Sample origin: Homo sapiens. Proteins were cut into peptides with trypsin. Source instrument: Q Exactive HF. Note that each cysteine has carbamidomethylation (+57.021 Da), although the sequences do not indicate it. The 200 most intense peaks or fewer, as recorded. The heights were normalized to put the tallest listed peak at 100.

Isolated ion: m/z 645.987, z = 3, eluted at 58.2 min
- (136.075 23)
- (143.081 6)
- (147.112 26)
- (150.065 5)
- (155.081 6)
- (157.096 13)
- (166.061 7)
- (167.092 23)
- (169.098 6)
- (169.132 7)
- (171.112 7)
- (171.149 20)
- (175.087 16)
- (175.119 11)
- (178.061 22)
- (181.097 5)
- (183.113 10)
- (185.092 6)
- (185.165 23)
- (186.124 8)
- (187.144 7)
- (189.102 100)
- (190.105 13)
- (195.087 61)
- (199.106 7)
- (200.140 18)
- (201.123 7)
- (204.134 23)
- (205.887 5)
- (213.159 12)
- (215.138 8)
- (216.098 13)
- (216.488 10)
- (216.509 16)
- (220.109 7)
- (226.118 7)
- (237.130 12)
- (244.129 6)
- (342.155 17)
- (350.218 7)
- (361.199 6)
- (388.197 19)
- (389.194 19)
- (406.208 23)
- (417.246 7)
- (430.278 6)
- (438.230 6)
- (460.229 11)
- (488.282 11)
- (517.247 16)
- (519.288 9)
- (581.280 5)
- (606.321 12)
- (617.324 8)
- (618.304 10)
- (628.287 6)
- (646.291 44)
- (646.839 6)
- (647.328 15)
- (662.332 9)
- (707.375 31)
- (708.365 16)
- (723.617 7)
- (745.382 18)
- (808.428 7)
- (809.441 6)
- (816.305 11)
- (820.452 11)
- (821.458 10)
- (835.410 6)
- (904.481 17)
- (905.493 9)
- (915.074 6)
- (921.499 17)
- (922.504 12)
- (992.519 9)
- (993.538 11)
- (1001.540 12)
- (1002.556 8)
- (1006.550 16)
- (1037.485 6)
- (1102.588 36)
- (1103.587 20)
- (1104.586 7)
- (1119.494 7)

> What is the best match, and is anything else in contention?
GHFTEEDKATITSLW(+15.99)GK (highly likely, 90%)

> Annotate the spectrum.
{"195.09": "b2", "707.38": "y6", "147.11": "y1", "406.21": "y3", "204.13": "y2", "167.09": "a2", "388.20": "y3-H2O", "342.16": "b3", "904.48": "y8-NH3", "921.50": "y8", "922.50": "y8 M+1", "606.32": "y5", "820.45": "y7", "816.31": "b7", "821.46": "y7 M+1", "519.29": "y4", "186.12": "y2-H2O"}

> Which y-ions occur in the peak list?
y1, y2, y3, y4, y5, y6, y7 and y8.

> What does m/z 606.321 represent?
The peak at m/z 606.321 is y5: the last 5 residues (SLWGK), charge 1+.